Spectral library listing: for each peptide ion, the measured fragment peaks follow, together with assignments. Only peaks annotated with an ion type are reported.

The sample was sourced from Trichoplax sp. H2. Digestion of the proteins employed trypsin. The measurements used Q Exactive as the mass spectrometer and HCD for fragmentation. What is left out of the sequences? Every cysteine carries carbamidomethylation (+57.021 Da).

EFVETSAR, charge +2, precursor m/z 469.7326
72.081 100 imm. V
74.061 5 imm. T
84.045 5 imm. E-H2O
102.055 3 a1
120.081 19 imm. F
175.118 16 y1
201.124 5 internal-VE-CO
229.118 8 internal-VE
249.123 30 a2
259.107 9 b2-H2O
277.117 5 b2
333.188 11 y3
434.237 28 y4
545.268 10 y5-H2O
563.277 25 y5
662.345 10 y6
Confidence: 0.99

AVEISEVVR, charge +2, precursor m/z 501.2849
72.081 45 imm. V
84.045 14 imm. E-H2O
86.097 100 imm. L/I
102.055 9 imm. E
143.118 73 a2
171.112 36 b2
175.119 21 y1
201.123 9 internal-IS
217.081 6 internal-SE
257.159 8 y2-NH3
274.186 4 y2
300.153 11 b3
373.255 6 y3
589.331 28 y5
702.415 12 y6
813.438 2 y7-H2O
831.455 15 y7
Confidence: 0.99